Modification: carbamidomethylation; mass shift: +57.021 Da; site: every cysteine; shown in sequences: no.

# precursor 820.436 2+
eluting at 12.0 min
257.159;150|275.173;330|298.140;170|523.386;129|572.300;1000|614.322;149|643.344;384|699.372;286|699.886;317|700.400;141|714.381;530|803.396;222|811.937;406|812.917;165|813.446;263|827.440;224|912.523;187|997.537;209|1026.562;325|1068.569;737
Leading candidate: LEGGEKNVVAAPAEQK
Certainty: 99%
Not ruled out: none
Theoretical neutral mass: 1638.8577 Da; Bonds covered: 8 of 15; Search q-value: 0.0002; Protein: Dihydrolipoamide acetyltransferase component of pyruvate dehydrogenase complex (MXAN_4217, Q1D4N1); Residues: 154-169; Taxon: Myxococcus xanthus; Specificity: one end was not made by the enzyme
Marked peaks:
275.17 y2
298.14 int(PAE)
572.30 y5
614.32 b6
643.34 y6
699.37 y14(2+)
714.38 y7
811.94 parent-NH3(2+)
813.45 y8
827.44 b8
912.52 y9
997.54 b10
1026.56 y10
1068.57 b11

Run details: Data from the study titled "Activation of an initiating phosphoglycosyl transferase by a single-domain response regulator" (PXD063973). The biological source of the sample is Myxococcus xanthus DK 1622. The sample: strain: DK1622 background; material: cells. The protease used was trypsin. Fragment spectra were generated by HCD and measured on Orbitrap Exploris 480.